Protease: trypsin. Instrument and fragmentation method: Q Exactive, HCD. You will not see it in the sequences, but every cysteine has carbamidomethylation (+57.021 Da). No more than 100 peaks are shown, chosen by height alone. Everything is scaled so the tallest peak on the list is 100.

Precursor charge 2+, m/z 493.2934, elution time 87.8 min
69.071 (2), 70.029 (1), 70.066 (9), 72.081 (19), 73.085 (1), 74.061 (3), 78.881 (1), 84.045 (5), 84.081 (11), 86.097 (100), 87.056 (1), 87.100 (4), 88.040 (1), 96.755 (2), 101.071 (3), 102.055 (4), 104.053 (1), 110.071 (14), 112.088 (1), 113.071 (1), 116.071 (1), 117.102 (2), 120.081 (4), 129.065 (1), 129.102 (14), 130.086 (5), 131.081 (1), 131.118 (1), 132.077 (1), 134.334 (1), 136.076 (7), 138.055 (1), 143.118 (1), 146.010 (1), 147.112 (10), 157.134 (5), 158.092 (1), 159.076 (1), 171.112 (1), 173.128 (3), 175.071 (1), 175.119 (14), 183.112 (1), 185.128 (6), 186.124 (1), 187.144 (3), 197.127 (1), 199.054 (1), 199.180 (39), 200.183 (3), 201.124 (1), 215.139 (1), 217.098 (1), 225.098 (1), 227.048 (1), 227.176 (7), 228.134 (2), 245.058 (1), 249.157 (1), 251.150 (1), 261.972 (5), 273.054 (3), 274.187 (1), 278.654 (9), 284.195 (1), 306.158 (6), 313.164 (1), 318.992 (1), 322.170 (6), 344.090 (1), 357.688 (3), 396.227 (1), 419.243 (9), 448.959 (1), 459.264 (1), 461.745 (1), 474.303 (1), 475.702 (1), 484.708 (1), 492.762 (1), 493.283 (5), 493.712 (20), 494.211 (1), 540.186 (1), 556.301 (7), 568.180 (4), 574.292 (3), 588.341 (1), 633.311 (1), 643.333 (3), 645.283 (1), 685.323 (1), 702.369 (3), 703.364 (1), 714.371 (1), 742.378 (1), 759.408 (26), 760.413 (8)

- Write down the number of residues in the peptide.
  A total of 9 residues.

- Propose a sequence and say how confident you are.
  IIGNNSIVR
Probability: 95%
Also possible: -

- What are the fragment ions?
  72.081  immonium V
73.085  immonium V 13C
86.097  immonium L/I
87.056  immonium N
87.100  immonium L/I 13C
112.088  immonium R-NH3
143.118  int(IG-CO)
158.092  y1-NH3
171.112  int(IG)
173.128  int(SI-CO)
175.119  y1
183.112  int(SI-H2O)
199.180  a2
200.183  a2 13C
201.124  int(SI)
227.176  b2
274.187  y2
284.195  b3
474.303  y4
588.341  y5
742.378  y7-NH3
759.408  y7
760.413  y7 13C

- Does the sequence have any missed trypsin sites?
  Missed cleavages: none.

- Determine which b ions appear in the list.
  b2 and b3.

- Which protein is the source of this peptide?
  Delta(3,5)-Delta(2,4)-dienoyl-CoA isomerase, mitochondrial (TRIADDRAFT_19479, B3RJF0, Trichoplax adhaerens), residues 168 to 176.

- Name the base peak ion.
  The ion at m/z 86.097 is immonium L/I, corresponding to the immonium ion of leucine or isoleucine.